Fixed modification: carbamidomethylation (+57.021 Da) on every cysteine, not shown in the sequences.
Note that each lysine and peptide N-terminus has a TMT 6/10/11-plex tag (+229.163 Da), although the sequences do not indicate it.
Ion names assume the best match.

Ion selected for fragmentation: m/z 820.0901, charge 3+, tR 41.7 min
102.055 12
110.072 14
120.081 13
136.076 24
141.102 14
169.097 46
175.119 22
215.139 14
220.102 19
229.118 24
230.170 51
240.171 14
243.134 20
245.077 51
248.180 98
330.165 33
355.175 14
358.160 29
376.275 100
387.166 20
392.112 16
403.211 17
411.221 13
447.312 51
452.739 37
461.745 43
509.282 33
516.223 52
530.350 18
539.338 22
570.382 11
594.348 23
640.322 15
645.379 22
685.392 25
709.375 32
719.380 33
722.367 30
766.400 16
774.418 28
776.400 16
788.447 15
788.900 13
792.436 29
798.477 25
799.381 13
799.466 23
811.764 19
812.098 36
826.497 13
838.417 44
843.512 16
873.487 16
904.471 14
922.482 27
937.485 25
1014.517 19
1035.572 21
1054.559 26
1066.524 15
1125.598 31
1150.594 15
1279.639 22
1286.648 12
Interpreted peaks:
376.28 → y1
447.31 → y2
594.35 → y3
709.38 → y4
838.42 → y5
937.49 → y6
1066.52 → y7
722.37 → b5
922.48 → b7
1035.57 → b8
1150.59 → b9
1279.64 → b10
530.35 → y3-CH4SO
645.38 → y4-CH4SO
774.42 → y5-CH4SO
873.49 → y6-CH4SO
904.47 → b7-H2O
330.17 → int TLD
358.16 → int LDE
392.11 → int EDM[Oxidation]
102.06 → immonium E
136.08 → immonium Y
230.17 → whole tag
Candidates:
  YTGGNVTLDELEVEDM[Oxidation]AK (0.99)
Formula: C100[13C]8H174N22[15N]2O38S
Intensity explained: 40%
Backbone bonds with an ion: 12 of 17
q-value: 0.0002
Source protein: ABC transporter ATP-binding protein (DQK91_04925, A0A6P1ZK92)

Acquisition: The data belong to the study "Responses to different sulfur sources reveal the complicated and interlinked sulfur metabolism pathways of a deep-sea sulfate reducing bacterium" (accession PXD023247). The sample material stems from Oceanidesulfovibrio marinus. Sample details: run type: fraction series; strain: CS1; material: cells. The digestion used trypsin. The peptide ions were fragmented by HCD; the mass spectrometer was Q Exactive Plus.